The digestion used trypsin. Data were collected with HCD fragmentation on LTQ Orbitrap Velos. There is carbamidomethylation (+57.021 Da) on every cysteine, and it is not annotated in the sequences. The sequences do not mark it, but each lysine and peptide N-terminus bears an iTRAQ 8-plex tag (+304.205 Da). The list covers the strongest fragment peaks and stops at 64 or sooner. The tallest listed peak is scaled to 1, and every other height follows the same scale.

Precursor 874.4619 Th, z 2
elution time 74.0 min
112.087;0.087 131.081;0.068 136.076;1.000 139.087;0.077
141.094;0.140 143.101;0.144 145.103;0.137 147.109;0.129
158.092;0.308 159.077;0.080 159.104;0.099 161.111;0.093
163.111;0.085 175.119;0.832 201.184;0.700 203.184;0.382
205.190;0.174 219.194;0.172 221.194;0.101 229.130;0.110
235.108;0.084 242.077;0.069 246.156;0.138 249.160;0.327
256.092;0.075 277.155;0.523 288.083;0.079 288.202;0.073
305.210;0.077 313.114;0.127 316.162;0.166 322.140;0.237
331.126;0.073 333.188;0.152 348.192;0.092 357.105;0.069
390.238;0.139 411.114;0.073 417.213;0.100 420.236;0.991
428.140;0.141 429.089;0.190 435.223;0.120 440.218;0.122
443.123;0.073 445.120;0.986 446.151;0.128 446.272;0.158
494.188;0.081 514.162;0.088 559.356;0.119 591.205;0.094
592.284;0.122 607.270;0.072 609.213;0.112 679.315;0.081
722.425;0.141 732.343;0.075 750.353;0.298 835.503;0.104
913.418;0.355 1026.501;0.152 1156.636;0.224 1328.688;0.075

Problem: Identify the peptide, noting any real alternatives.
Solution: N(deam)GDSAYLYLLSAR
Match confidence: 99%

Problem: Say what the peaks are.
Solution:
112.087 → Imm-R-NH3
131.081 → internal SA-CO
136.076 → Imm-Y
158.092 → y(1)-NH3
159.077 → internal SA
175.119 → y(1)
229.130 → y(2)-NH3
235.108 → internal AY
246.156 → y(2)
249.160 → internal YL-CO
277.155 → internal YL
305.210 → whole tag
316.162 → y(3)-NH3
322.140 → internal SAY
331.126 → internal GDSA
333.188 → y(3)
348.192 → internal AYL
390.238 → internal LYL
420.236 → b(1)
435.223 → internal SAYL
440.218 → internal YLY
446.272 → y(4)
559.356 → y(5)
592.284 → b(3)
679.315 → b(4)
722.425 → y(6)
732.343 → b(5)-H2O
750.353 → b(5)
835.503 → y(7)
913.418 → b(6)
1026.501 → b(7)
1156.636 → y(10)
1328.688 → y(12)

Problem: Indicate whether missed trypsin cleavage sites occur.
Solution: It has none.